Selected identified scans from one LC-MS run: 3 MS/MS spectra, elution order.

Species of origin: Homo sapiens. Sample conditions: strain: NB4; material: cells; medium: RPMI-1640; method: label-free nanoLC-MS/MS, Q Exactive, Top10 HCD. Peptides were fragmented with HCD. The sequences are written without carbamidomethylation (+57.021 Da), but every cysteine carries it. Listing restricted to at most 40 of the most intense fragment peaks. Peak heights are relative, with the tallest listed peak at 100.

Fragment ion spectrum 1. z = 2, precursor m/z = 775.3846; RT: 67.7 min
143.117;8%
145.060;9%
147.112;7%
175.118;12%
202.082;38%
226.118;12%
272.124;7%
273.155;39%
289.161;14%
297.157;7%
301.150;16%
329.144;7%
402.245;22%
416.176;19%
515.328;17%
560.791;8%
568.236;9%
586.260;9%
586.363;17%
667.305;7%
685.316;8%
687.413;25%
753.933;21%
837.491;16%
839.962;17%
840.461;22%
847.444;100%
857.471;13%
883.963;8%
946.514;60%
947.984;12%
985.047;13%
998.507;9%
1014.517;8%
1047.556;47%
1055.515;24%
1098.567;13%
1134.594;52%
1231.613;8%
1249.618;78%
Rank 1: SGGVDSTVCTALLNR
Confidence: almost certain
Runners-up: n/a
Organism: Homo sapiens
Observed mass: 1548.755 Da
Peak annotations: 145.060 = b2, 175.118 = y1, 202.082 = b3, 272.124 = int. GVD, 273.155 = a4, 289.161 = y2, 301.150 = b4, 329.144 = int. GGVD, 402.245 = y3, 416.176 = b5, 515.328 = y4, 586.363 = y5, 685.316 = b8-18, 687.413 = y6, 847.444 = y7, 946.514 = y8, 1047.556 = y9, 1134.594 = y10, 1231.613 = y11-18, 1249.618 = y11

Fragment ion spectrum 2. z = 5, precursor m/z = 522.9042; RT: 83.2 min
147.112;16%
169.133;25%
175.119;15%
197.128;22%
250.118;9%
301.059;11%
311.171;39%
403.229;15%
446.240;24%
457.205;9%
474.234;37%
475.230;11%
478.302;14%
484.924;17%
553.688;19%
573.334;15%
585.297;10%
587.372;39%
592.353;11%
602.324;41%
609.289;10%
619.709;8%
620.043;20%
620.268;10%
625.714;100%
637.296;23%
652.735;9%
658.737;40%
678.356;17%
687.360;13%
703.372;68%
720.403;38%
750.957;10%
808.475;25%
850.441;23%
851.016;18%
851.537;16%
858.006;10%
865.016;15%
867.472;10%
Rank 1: PVNYYVDTAVRHVLLRQGVLGIK
Confidence: highly likely
Runners-up: n/a
Organism: Homo sapiens
Observed mass: 2609.485 Da
Peak annotations: 147.112 = y1, 169.133 = a2, 197.128 = b2, 311.171 = b3, 446.240 = a4, 457.205 = b4-17, 474.234 = b4, 553.688 = y15^3, 587.372 = y16^3, 620.268 = b5-17, 625.714 = y17^3, 637.296 = b5, 658.737 = y18^3

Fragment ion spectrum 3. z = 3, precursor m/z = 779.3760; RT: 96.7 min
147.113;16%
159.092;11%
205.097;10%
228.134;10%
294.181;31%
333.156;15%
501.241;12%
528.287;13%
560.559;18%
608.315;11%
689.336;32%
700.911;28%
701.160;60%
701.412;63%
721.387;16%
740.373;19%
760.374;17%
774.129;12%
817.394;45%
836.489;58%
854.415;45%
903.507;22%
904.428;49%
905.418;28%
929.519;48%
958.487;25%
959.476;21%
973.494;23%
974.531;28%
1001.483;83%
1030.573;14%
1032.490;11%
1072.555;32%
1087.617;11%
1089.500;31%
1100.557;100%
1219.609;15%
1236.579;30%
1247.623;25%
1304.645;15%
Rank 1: [Gln->pyro-Glu]-QIFRPDNFVFGQSGAGNNWAK
Confidence: almost certain
Runners-up: n/a
Observed mass: 2335.106 Da
Peak annotations: 147.113 = y1, 159.092 = Imm-W, 205.097 = int. FG, 333.156 = int. FGQ, 501.241 = b8^2, 528.287 = b4, 608.315 = b5-17, 689.336 = y6, 740.373 = b6, 760.374 = y7, 817.394 = y8, 854.415 = b7, 904.428 = y9, 973.494 = a8, 1001.483 = b8, 1032.490 = y10, 1072.555 = a9, 1089.500 = y11, 1100.557 = b9, 1236.579 = y12, 1247.623 = b10, 1304.645 = b11